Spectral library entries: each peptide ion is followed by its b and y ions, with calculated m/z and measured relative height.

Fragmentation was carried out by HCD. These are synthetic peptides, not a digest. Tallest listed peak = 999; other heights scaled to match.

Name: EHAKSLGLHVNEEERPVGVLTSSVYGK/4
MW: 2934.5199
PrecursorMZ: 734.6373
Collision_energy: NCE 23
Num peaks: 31
147.113 169 y1
204.134 397 y2
267.109 876 b2
338.146 354 b3
367.198 339 y3
487.264 787 b9(2+)
536.799 697 b10(2+)
577.292 217 b15(3+)
593.820 157 b11(2+)
640.330 102 y6
658.341 196 b12(2+)
681.891 103 y13(2+)
694.696 163 b19(3+)
700.695 453 y19(3+)
722.863 389 b13(2+)
723.378 456 b7
732.390 252 b20(3+)
741.378 210 y7
746.412 495 y14(2+)
766.073 128 b21(3+)
795.084 181 b22(3+)
795.092 181 y22(3+)
810.933 189 y15(2+)
824.094 334 b23(3+)
824.103 334 y23(3+)
866.801 396 y24(3+)
875.455 126 y16(2+)
890.480 831 y25(3+)
930.479 341 b26(3+)
932.476 999 y17(2+)
982.010 558 y18(2+)

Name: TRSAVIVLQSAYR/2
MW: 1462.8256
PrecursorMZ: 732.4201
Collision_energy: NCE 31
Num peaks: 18
175.119 767 y1
258.156 352 b2
345.188 100 b3
496.251 131 y4
515.294 96 b5
624.310 342 y5
628.378 136 b6
681.896 260 y12(2+)
727.446 533 b7
737.394 370 y6
836.462 552 y7
840.530 160 b8
949.547 788 y8
1048.615 147 y9
1119.652 284 y10
1126.658 320 b11
1206.684 999 y11
1289.721 181 b12

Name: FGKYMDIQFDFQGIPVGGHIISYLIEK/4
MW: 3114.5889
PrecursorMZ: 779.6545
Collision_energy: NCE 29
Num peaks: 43
147.113 58 y1
205.097 17 b2
276.155 34 y2
333.192 51 b3
333.197 51 y5(2+)
371.665 20 b6(2+)
389.239 37 y3
428.207 34 b7(2+)
475.942 47 y13(3+)
492.236 77 b8(2+)
496.255 38 b4
502.324 23 y4
558.327 15 y9(2+)
565.771 19 b9(2+)
586.837 13 y10(2+)
615.348 69 y11(2+)
623.284 82 b10(2+)
627.296 53 b5
664.882 30 y12(2+)
665.387 25 y5
696.818 24 b11(2+)
713.409 999 y13(2+)
742.323 132 b6
752.419 64 y6
769.951 55 y14(2+)
789.358 17 b13(2+)
798.461 251 y15(2+)
830.441 23 y22(3+)
855.407 148 b7
862.491 74 y16(2+)
865.503 67 y7
928.475 14 y24(3+)
936.025 65 y17(2+)
978.587 27 y8
983.466 107 b8
993.538 53 y18(2+)
1067.073 72 y19(2+)
1130.534 20 b9
1172.667 16 y10
1229.689 54 y11
1245.561 53 b10
1392.629 22 b11
1425.810 182 y13

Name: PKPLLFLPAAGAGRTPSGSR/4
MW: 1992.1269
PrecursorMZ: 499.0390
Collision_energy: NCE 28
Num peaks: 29
175.119 7 y1
226.155 31 b2
252.132 2 y5(2+)
339.513 5 y11(3+)
348.726 19 b6(2+)
395.543 666 y13(3+)
405.268 20 b7(2+)
409.217 22 y8(2+)
433.237 31 y14(3+)
436.292 6 b4
444.736 22 y9(2+)
453.794 6 b8(2+)
473.247 204 y10(2+)
489.313 11 b9(2+)
503.257 7 y5
508.765 289 y11(2+)
524.831 3 b10(2+)
544.284 217 y12(2+)
549.376 25 b5
590.000 15 y18(3+)
592.810 999 y13(2+)
604.305 7 y6
649.352 34 y14(2+)
696.444 137 b6
722.886 14 y15(2+)
779.428 15 y16(2+)
809.528 97 b7
835.970 3 y17(2+)
977.618 5 b9

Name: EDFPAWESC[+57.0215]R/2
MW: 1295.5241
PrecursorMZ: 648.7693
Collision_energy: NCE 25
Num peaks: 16
175.119 33 y1
245.077 321 b2
335.150 24 y2
392.145 74 b3
422.182 133 y3
453.200 999 y7(2+)
489.198 12 b4
526.735 409 y8(2+)
551.224 275 y4
560.235 11 b5
737.304 332 y5
746.314 25 b6
808.341 226 y6
875.357 8 b7
905.393 924 y7
1052.462 75 y8

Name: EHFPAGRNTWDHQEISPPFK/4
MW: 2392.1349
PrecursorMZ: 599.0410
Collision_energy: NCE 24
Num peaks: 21
147.113 96 y1
267.109 351 b2
414.177 199 b3
473.256 98 y8(2+)
483.553 71 b12(3+)
488.287 116 y4
526.240 105 b13(3+)
541.785 131 y9(2+)
569.254 86 b14(3+)
575.319 92 y5
606.948 56 b15(3+)
656.297 64 b11(2+)
660.662 971 y17(3+)
668.310 82 b17(3+)
688.403 96 y6
692.338 50 y11(2+)
709.685 999 y18(3+)
724.826 99 b12(2+)
755.371 82 y19(3+)
795.390 108 b7
817.445 140 y7

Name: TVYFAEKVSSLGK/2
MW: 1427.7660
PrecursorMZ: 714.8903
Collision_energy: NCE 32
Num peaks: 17
147.113 238 y1
201.123 939 b2
204.134 381 y2
317.218 52 y3
364.187 366 b3
459.766 99 y9(2+)
491.282 284 y5
533.301 557 y10(2+)
582.292 87 b5
590.351 324 y6
614.832 999 y11(2+)
718.446 270 y7
847.488 366 y8
918.525 884 y9
1025.530 107 b9
1065.594 653 y10
1228.657 631 y11

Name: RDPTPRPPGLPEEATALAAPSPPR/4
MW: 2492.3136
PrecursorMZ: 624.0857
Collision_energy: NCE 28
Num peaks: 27
175.119 10 y1
272.135 52 b2
272.172 8 y2
277.158 278 y5(2+)
312.677 51 y6(2+)
369.224 77 y3
404.737 6 y8(2+)
456.257 48 y4
481.584 27 b13(3+)
505.263 45 b14(3+)
538.946 97 b15(3+)
544.304 111 b10(2+)
553.309 999 y5
562.625 63 b16(3+)
600.320 67 b17(3+)
623.999 219 b18(3+)
657.352 79 b12(2+)
695.383 296 y7
721.873 119 b13(2+)
757.392 154 b14(2+)
807.915 121 b15(2+)
843.434 800 b16(2+)
879.505 31 y9
885.973 14 y18(2+)
899.976 130 b17(2+)
935.495 105 b18(2+)
971.013 98 b19(2+)

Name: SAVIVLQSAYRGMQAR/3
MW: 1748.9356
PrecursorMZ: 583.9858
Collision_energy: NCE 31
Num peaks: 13
159.076 181 b2
175.119 72 y1
258.145 324 b3
371.229 97 b4
470.297 21 b5
476.743 15 y8(2+)
520.259 106 y9(2+)
562.277 37 y5
584.288 820 y10(2+)
640.830 532 y11(2+)
690.364 999 y12(2+)
746.906 794 y13(2+)
796.440 254 y14(2+)